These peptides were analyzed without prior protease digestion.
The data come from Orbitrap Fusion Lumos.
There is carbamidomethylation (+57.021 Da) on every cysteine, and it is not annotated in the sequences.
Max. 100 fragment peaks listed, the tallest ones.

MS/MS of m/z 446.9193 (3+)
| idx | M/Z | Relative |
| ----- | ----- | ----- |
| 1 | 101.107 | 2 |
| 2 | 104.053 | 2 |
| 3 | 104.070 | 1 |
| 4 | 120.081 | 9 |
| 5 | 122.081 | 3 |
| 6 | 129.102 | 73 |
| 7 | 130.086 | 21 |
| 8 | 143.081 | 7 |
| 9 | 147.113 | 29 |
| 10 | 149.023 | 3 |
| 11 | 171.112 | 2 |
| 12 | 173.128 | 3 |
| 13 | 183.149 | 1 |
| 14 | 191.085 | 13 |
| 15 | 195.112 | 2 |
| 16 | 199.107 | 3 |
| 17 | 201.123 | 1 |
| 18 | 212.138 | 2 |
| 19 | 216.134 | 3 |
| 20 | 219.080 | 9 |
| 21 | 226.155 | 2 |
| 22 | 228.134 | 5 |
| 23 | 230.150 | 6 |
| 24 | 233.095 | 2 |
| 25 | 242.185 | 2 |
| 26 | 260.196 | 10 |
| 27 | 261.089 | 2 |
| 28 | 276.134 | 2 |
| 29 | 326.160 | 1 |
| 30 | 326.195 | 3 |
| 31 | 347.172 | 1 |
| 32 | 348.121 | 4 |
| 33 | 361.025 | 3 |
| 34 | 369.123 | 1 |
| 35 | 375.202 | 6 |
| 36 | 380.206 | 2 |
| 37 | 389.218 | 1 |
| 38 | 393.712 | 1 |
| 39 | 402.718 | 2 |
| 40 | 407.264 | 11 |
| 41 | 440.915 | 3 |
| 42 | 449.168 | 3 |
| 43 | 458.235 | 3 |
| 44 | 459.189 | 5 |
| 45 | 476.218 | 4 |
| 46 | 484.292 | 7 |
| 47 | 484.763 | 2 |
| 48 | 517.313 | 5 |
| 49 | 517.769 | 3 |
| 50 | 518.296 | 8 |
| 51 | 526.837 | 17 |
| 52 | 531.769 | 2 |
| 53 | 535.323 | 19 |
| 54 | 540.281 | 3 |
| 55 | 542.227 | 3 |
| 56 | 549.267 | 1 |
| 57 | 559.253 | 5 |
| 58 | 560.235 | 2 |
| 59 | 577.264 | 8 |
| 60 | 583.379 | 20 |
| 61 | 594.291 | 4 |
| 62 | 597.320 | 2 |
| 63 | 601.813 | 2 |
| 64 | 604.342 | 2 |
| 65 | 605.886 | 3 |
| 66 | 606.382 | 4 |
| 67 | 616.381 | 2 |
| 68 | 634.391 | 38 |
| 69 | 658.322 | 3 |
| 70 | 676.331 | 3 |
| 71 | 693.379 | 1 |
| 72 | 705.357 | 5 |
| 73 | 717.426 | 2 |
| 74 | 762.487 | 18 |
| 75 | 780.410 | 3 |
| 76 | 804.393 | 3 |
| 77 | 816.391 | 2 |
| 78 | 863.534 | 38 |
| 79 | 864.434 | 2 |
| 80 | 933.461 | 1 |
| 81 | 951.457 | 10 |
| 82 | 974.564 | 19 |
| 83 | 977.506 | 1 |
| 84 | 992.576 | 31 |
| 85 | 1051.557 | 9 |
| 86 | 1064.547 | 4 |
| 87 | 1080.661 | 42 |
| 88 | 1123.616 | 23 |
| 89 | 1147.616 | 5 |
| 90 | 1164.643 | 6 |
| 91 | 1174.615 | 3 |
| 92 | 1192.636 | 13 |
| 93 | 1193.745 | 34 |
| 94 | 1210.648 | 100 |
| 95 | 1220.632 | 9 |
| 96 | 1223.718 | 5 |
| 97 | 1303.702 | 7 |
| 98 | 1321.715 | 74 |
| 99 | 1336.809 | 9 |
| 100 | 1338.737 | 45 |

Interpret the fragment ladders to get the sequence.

With m/z 446.9193 and charge 3+, the precursor has a neutral mass of 1337.736 Da.

y-ion ladder, read starting at the C-terminus, from H2O plus a proton (19.018):
y1 147.113: +128.095 = K
y2 260.196: +113.083 = L/I
y3 407.264: +147.068 = F
y4 535.323: +128.059 = Q
y5 634.391: +99.068 = V
y6 762.487: +128.096 = K
y7 863.534: +101.047 = T
y8 992.576: +129.042 = E
y9 1123.616: +131.040 = M
y10 1210.648: +87.032 = S
What is left from the last y ion to MH+: 128.10 = K

With a proton (1.007) as the starting point, the b ladder from the N-terminus reads:
b2 216.134: +215.127 = possibly K + S
b3 347.172: +131.038 = M
b4 476.218: +129.046 = E
b5 577.264: +101.046 = T
b6 705.357: +128.093 = K
b? 1192.636: +487.279 = residues not identified by this step
Delta mass, final b ion to full peptide (MH+ minus water): 128.10 = K

Sequence matched: KSMETKVQFLK (theoretical mass 1337.738 Da). Note that the steps do not separate L from I.

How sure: near certain, 99%
Peaks accounted for:
147.113: y1
260.196: y2
407.264: y3
535.323: y4
634.391: y5
762.487: y6
863.534: y7
992.576: y8
1123.616: y9
1210.648: y10
216.134: b2
347.172: b3
476.218: b4
577.264: b5
705.357: b6
402.718: b7++
540.281: b9++
1192.636: b10
129.102: y1-H2O
130.086: y1-NH3
242.185: y2-H2O
517.313: y4-H2O
518.296: y4-NH3
974.564: y8-H2O
597.320: y10-NH3++
199.107: b2-NH3
459.189: b4-NH3
559.253: b5-H2O
560.235: b5-NH3
393.712: b7-H2O++
458.235: b8-NH3++
531.769: b9-NH3++
101.107: a1
549.267: a5
1164.643: a10
440.915: parent-H2O+++
1338.737: parent
191.085: int(SM-CO)
212.138: int(TK-H2O)
219.080: int(SM)
228.134: int(VQ)
230.150: int(TK)
233.095: int(ME-CO)
261.089: int(ME)
276.134: int(QF)
348.121: int(SME)
375.202: int(VQF)
389.218: int(QFL)
449.168: int(SMET)
104.053: Imm-M
120.081: Imm-F